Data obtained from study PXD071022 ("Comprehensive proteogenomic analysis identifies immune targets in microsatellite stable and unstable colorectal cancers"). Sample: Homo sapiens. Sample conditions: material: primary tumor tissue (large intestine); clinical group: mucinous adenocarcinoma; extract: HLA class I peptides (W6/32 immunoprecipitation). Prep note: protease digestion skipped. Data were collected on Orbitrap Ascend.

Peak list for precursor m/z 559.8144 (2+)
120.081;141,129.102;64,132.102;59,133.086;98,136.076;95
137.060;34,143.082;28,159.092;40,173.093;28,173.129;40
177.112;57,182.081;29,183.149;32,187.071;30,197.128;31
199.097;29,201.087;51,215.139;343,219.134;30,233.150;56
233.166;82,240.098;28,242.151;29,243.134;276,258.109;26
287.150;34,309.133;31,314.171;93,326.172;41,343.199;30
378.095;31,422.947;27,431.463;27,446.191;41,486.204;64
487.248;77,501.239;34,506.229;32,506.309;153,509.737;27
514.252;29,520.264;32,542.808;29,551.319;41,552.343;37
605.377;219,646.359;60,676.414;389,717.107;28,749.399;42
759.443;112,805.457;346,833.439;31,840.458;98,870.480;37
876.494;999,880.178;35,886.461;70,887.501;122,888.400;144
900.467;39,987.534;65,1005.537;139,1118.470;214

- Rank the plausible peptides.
  #1 LEAEAVFRAI 99%

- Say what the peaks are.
  132.102  y1
506.309  y4
605.377  y5
676.414  y6
805.457  y7
876.494  y8
1005.537  y9
243.134  b2
314.171  b3
514.252  b5
987.534  b9
215.139  a2
173.093  int. EA-CO
201.087  int. EA
120.081  Imm-F

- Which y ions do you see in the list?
  y1, y4, y5, y6, y7, y8 and y9.